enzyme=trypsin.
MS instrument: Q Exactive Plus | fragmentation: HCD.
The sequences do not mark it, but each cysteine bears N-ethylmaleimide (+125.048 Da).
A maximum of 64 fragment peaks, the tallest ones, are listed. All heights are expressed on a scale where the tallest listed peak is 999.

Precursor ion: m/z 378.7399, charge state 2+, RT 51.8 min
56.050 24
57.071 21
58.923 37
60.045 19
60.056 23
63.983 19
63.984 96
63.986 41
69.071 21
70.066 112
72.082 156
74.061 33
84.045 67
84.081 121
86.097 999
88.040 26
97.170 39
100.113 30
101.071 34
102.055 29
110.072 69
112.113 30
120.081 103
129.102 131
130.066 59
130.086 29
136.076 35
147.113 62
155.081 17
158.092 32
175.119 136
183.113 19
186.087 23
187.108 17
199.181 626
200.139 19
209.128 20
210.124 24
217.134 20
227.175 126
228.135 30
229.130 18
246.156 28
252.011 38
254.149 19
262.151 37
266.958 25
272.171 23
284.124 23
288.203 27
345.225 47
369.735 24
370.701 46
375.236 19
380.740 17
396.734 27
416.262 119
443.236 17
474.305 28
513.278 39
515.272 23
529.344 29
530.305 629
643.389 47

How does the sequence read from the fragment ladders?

The precursor m/z of 378.7399 at charge 2+ translates to a neutral mass of 755.465 Da.

Reading from the C-terminal end, the y series starts at water plus a proton (19.018):
y1 175.119: +156.101 = R
y2 246.156: +71.037 = A
y3 345.225: +99.069 = V
y4 416.262: +71.037 = A
y5 530.305: +114.043 = N
y6 643.389: +113.084 = L/I
From the last y ion to the whole peptide (MH+): 113.08 = L/I

Match = LINAVAR, mass (calc.) = 755.465 Da. Telling L from I takes more than these masses.

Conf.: 0.99
Assigned peaks: 72.08 = imm(V), 86.10 = imm(L/I), 158.09 = y1-NH3, 175.12 = y1, 186.09 = internal NA, 199.18 = a2, 200.14 = internal IN-CO, 227.18 = b2, 228.14 = internal IN, 229.13 = y2-NH3, 246.16 = y2, 345.23 = y3, 369.74 = precursor-H2O++, 416.26 = y4, 513.28 = y5-NH3, 530.31 = y5, 643.39 = y6